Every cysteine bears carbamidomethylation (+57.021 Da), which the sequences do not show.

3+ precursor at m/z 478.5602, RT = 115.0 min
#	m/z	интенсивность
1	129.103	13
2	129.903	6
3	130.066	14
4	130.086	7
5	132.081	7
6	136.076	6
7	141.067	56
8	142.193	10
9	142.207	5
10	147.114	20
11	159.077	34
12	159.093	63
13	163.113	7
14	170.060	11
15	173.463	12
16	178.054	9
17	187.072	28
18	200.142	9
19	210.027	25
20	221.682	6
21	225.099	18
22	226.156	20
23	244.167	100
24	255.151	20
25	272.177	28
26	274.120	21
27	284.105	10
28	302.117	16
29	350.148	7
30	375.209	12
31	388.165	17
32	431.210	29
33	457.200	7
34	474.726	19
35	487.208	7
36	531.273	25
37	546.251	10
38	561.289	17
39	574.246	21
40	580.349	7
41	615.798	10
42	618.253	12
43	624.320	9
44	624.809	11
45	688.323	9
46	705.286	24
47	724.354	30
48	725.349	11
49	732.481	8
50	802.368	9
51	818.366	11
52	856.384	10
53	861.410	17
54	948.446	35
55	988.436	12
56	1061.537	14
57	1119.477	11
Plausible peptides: {"ADWLSHYWMPK": "confident, 99%"}
Molecular formula: C69H92N16O16S
Calculated monoisotopic mass: 1432.6598 Da
Mass error: -0.7 ppm
Intensity explained: 61%
Backbone bonds with an ion: 9 of 10
Protein match: Asparagine synthetase [glutamine-hydrolyzing] (ASNS, P08243)
Residues: 530-540
Protein's organism: Homo sapiens
Peak identities:
  147.114 y_1
  244.167 y_2
  375.209 y_3
  561.289 y_4
  724.354 y_5
  861.410 y_6
  431.210 y_6^2
  948.446 y_7
  474.726 y_7^2
  1061.537 y_8
  531.273 y_8^2
  187.072 b_2
  129.103 y_1-H2O
  130.086 y_1-NH3
  226.156 y_2-H2O
  615.798 y_9-NH3^2
  159.077 a_2
  225.099 SH internal
  274.120 DW-CO internal
  302.117 DW internal
  388.165 SHY internal
  487.208 HYW internal
  574.246 SHYW internal
  618.253 HYWM internal
  136.076 immonium Y
  159.093 immonium W

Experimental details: The biological material was derived from Homo sapiens. Sample details: strain: Huh7.5; material: hepatoma cells; treatment: transfected with eYFP-ATZ; extract: GFP-Trap pull-down of eYFP-ATZ. Proteins were digested with trypsin. Method used for fragmentation: HCD.